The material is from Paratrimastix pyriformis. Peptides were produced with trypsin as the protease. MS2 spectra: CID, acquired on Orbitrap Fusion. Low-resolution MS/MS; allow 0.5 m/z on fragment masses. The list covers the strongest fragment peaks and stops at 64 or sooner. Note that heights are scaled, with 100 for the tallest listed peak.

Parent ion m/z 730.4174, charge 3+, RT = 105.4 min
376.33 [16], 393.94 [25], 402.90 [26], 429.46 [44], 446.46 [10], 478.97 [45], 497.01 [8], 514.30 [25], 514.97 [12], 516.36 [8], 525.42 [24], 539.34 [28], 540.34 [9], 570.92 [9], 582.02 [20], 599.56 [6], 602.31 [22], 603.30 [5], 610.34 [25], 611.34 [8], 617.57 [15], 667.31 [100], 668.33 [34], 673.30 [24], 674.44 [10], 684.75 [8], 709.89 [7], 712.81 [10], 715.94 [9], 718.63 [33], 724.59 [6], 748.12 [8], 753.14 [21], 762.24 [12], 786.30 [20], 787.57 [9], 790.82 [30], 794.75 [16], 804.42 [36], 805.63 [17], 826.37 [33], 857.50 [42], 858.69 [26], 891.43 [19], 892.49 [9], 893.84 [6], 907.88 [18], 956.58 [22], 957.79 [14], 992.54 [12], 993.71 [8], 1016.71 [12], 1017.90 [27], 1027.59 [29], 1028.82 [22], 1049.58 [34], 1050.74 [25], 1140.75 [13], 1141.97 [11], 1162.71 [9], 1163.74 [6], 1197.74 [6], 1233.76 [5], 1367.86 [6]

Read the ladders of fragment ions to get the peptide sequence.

Since the precursor at m/z 730.4174 has charge 3+, its neutral mass is 2188.230 Da.

y series (read from the C-terminus; start 19.018, water plus a proton):
y1 376.33: +357.31 = K(+229.16)
y2 539.34: +163.01 = Y
y3 610.34: +71.00 = A
y4 667.31: +56.97 = G
y5 804.42: +137.11 = H
y6 891.43: +87.01 = S
y7 992.54: +101.11 = T
y8 1049.58: +57.04 = G
y9 1162.71: +113.13 = L/I
y10 1233.76: +71.05 = A
Gap between the last y ion and the whole peptide (MH+): 955.48 = unidentified residues

In the b series, reading runs from the N-terminus and begins at a proton (1.007):
b? 602.31: +601.30 = a mass that would fit W + W, after taking off the terminal +229.16
b? 673.30: +70.99 = A
b? 857.50: +184.20 = tentatively A + L/I, or P + S, order unknown
b? 956.58: +99.08 = V
b? 1027.59: +71.01 = A
b? 1140.75: +113.16 = L/I
b? 1197.74: +56.99 = G

Together the steps give [601.30]A[184.20]VALGTSHGAYK[+229.1629], with each open stretch written as its mass. L is written for L/I.

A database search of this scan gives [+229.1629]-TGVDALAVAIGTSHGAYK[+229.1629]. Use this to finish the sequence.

601.30 Da is [+229.1629]-TGVD, whose residues add up to 601.327.
184.20 Da is LA, whose residues add up to 184.121.
Total: 2188.226 Da calculated, 2188.230 Da from the precursor.

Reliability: 99%
Peak annotations: 667.31 is y_4; 478.97 is b_8^2+; 429.46 is b_7^2+; 857.50 is b_7; 804.42 is y_5; 1049.58 is y_8; 668.33 is y_4 iso1; 826.37 is b_16^2+; 790.82 is b_15^2+; 1027.59 is b_9; 539.34 is y_2; 858.69 is b_7 iso1; 402.90 is y_5^2+; 1050.74 is y_8 iso1; 610.34 is y_3; 514.30 is b_9^2+; 673.30 is b_5; 525.42 is y_8^2+; 602.31 is b_4; 956.58 is b_8; 753.14 is b_14-H2O^2+; 582.02 is y_9^2+; 891.43 is y_6; 376.33 is y_1; 794.75 is y_14^2+; 617.57 is y_10^2+; 1140.75 is b_10; 762.24 is b_14^2+; 992.54 is y_7; 674.44 is b_5 iso1; 446.46 is y_6^2+; 540.34 is y_2 iso1; 892.49 is y_6 iso1; 570.92 is b_10^2+; 1162.71 is y_9; 611.34 is y_3 iso1; 497.01 is y_7^2+; 993.71 is y_7 iso1; 599.56 is b_11^2+; 1197.74 is b_11; 1163.74 is y_9 iso1; 724.59 is precursor-H2O^3+; 1367.86 is b_13-H2O; 603.30 is b_4 iso1; 1233.76 is y_10